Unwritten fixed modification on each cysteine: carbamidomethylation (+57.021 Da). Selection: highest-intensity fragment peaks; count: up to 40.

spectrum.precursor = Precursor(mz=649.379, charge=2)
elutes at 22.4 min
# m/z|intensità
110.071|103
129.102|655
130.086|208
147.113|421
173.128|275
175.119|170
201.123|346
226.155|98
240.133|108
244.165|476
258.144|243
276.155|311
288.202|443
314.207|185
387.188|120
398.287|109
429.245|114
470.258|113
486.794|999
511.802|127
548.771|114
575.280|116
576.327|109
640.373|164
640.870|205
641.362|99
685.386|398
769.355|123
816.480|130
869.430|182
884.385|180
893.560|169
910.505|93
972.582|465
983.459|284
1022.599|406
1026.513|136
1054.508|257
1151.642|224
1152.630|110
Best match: KLRPGEVLEEK, probability 0.90
Formula: C57H100N16O18
Monoisotopic mass: 1296.7402 Da
Measured neutral mass: 1296.743 Da
Residues whose order the peaks leave open: K1-R3, P4-L8
Annotation: 147.113 y1, 276.155 y2, 398.287 b3, 893.560 b8, 1022.599 b9, 511.802 b9^2, 1151.642 b10, 576.327 b10^2, 129.102 y1-H2O, 130.086 y1-NH3, 258.144 y2-H2O, 387.188 y3-H2O, 1152.630 y10-NH3, 640.373 prec-H2O^2, 640.870 prec-H2O^2 M+1
Another precursor seems to contribute: SLIVDGHGANEGK [z=2] - 201.123 b2, 314.207 b3, 575.280 y6, 769.355 y8, 884.385 y9, 983.459 y10

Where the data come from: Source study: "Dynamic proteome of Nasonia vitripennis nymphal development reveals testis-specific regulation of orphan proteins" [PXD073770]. Organism: Nasonia vitripennis. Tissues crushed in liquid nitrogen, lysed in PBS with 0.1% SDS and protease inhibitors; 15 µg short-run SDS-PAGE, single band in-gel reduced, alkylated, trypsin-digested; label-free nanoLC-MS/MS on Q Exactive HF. Proteolytic enzyme: trypsin. The data come from Q Exactive HF.